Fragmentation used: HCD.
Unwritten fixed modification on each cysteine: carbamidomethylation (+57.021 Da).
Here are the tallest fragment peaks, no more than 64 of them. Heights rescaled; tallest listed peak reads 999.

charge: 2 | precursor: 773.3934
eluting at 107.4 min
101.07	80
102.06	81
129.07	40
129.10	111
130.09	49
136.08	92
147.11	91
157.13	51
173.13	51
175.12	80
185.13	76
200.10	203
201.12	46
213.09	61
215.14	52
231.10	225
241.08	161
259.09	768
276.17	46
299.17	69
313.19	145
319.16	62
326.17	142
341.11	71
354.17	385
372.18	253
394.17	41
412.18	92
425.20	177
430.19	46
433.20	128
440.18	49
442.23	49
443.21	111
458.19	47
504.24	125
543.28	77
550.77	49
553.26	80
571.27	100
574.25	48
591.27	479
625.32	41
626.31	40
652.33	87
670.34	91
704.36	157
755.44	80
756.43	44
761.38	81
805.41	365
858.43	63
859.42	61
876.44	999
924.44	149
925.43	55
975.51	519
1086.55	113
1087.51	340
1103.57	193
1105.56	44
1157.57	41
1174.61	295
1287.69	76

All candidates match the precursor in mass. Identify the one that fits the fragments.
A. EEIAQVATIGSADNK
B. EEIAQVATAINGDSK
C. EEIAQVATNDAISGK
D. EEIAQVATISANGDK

EEIAQVATISANGDK, candidate D. The counts of b and y ions that match are 14 for A, 13 for B, 13 for C and 17 for D.

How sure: 0.99
Peak assignments: {"Imm-Q": 101.07, "a1": 102.06, "y1-H2O": 129.10, "y1-NH3": 130.09, "y1": 147.11, "internal-IA-CO": 157.13, "internal-IS-CO": 173.13, "internal-IA": 185.13, "internal-AQ": 200.10, "internal-IS": 201.12, "internal-TI": 215.14, "a2": 231.10, "b2-H2O": 241.08, "b2": 259.09, "internal-AQV": 299.17, "internal-IAQ": 313.19, "y3": 319.16, "b3-H2O": 354.17, "b3": 372.18, "b4-H2O": 425.20, "y4": 433.20, "internal-EIAQ": 442.23, "b4": 443.21, "y5": 504.24, "y11-H2O 2+": 543.28, "b5-H2O": 553.26, "b5": 571.27, "y6-NH3": 574.25, "y6": 591.27, "b6-H2O": 652.33, "b6": 670.34, "y7": 704.36, "y8": 805.41, "y9-H2O": 858.43, "y9-NH3": 859.42, "y9": 876.44, "y10": 975.51, "y11-NH3": 1086.55, "y11": 1103.57, "y12": 1174.61, "y13": 1287.69}